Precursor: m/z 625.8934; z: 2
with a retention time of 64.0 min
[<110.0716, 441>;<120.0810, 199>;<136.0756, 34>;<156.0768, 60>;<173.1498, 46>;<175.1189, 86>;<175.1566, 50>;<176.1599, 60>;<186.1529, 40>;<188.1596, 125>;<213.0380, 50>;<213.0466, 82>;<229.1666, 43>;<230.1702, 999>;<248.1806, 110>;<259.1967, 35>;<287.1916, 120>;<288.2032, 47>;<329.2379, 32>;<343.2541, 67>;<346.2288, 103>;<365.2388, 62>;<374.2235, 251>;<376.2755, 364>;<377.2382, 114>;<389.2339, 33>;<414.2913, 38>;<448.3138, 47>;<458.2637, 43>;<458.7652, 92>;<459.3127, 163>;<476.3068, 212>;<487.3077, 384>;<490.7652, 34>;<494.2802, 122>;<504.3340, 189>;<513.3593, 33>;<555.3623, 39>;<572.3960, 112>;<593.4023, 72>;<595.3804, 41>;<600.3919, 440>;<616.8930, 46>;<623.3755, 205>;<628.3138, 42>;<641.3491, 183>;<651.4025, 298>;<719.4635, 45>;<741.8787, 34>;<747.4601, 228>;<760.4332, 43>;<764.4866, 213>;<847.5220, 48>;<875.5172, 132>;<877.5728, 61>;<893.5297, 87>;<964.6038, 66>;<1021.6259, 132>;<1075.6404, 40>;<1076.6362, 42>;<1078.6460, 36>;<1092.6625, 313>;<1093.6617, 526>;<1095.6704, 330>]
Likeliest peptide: (+229.16)-GSLLFQK(+229.16) (99%)
Mods: a TMT 6/10/11-plex tag on the N-terminus and a TMT 6/10/11-plex tag on K7
Elemental formula: C53[13C]8H101N11[15N]2O14
Mass error: -6.2 ppm
Matched intensity: 51%
Neutral mass: 1249.772 Da
Annotated peaks: 120.0810 = imm F, 230.1702 = whole tag, 259.1967 = a1+, 287.1916 = b1+, 346.2288 = a2+, 374.2235 = b2+, 376.2755 = y1+, 459.3127 = a3+, 487.3077 = b3+, 504.3340 = y2+, 572.3960 = a4+, 600.3919 = b4+, 616.8930 = precursor-H2O++, 651.4025 = y3+, 719.4635 = a5+, 747.4601 = b5+, 764.4866 = y4+, 847.5220 = a6+, 875.5172 = b6+, 877.5728 = y5+, 964.6038 = y6+

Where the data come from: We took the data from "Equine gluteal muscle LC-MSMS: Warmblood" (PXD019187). The sample comes from Equus caballus. The protein sample was treated with trypsin for digestion. Measurements were performed with Q Exactive HF as the instrument.